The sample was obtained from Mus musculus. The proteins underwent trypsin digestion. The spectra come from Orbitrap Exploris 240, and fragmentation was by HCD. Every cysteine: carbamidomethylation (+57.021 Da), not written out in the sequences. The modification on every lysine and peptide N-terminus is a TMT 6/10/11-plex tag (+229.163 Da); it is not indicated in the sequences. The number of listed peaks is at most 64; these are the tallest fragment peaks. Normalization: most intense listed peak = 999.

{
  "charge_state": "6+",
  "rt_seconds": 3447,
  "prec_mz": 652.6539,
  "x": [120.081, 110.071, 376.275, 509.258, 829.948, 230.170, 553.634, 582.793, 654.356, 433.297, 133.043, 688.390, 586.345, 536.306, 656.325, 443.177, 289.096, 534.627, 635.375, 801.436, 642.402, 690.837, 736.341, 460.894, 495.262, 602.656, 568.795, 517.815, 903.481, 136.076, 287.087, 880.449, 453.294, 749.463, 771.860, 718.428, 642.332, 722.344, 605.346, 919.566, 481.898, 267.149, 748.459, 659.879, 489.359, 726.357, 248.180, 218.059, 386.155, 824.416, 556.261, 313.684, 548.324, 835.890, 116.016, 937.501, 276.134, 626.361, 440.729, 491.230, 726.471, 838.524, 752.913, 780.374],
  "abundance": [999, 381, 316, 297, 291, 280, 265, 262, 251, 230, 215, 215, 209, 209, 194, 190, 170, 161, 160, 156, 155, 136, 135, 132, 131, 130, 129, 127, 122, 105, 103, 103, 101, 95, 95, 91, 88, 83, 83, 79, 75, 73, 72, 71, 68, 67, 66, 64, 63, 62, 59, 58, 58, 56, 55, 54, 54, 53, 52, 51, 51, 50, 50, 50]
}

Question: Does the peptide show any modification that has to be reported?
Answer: No, none.

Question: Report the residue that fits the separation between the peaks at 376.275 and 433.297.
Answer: Spacing 57.022 -> glycine (G), residue mass 57.021.

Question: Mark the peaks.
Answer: imm H at 110.071 | imm F at 120.081 | imm C(cam) at 133.043 | int(CG) at 218.059 | intact tag at 230.170 | int(GAF) at 276.134 | int(QC) at 289.096 | y1 at 376.275 | y2 at 433.297 | b5²⁺ at 440.729 | y4²⁺ at 453.294 | b9³⁺ at 491.230 | b6²⁺ at 509.258 | y5²⁺ at 517.815 | y10³⁺ at 534.627 | y3 at 548.324 | y11³⁺ at 553.634 | b7²⁺ at 582.793 | y6²⁺ at 586.345 | y12³⁺ at 602.656 | a3 at 626.361 | b3 at 654.356 | b8²⁺ at 656.325 | y7²⁺ at 659.879 | y8²⁺ at 688.390 | b9²⁺ at 736.341 | y9²⁺ at 752.913 | b10²⁺ at 771.860 | y10²⁺ at 801.436 | y11²⁺ at 829.948 | b11²⁺ at 835.890 | b5 at 880.449 | y12²⁺ at 903.481

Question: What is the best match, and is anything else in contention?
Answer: TWHPEHFFCAQCGAFFGPEGFHEKDGK - 99%

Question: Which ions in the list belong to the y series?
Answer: y1, y2, y3, y4, y5, y6, y7, y8, y9, y10, y11 and y12.

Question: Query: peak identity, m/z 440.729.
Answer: Ion: b5²⁺. m/z: 440.729. Corresponds to the first 5 residues (TWHPE), charge 2+.

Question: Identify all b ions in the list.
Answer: b3, b5, b6, b7, b8, b9, b10 and b11.